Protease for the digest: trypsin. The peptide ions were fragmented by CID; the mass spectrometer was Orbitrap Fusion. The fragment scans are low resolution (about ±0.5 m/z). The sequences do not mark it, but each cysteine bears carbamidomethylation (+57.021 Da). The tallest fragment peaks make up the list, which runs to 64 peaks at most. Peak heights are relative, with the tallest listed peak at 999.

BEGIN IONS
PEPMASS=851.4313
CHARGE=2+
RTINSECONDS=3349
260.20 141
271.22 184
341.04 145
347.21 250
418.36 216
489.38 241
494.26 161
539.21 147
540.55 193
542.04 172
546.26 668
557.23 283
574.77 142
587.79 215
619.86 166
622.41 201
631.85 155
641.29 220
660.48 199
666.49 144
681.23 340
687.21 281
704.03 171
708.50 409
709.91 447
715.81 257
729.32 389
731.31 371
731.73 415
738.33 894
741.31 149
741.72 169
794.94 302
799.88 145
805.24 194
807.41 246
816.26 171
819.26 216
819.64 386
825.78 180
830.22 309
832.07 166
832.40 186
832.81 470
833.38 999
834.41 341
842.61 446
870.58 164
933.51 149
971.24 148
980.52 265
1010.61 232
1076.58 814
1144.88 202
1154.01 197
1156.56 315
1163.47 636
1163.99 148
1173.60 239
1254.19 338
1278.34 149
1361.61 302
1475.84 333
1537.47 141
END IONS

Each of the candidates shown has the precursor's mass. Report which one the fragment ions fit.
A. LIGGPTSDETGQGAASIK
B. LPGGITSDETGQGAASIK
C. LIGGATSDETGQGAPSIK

Select A (LIGGPTSDETGQGAASIK).

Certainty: 99%
Assignments: y2 (260.20) | y3 (347.21) | y4 (418.36) | y5 (489.38) | y6 (546.26) | y8 (731.31) | y9 (832.81) | y11 (1076.58) | y12 (1163.47) | y14 (1361.61) | y14^2+ (681.23) | y15^2+ (709.91) | y16 (1475.84) | y16^2+ (738.33) | y17^2+ (794.94) | b4 (341.04) | b6 (539.21) | b8 (741.31) | b9 (870.58) | b12 (1156.56) | b11-H2O (1010.61) | prec-H2O^2+ (842.61)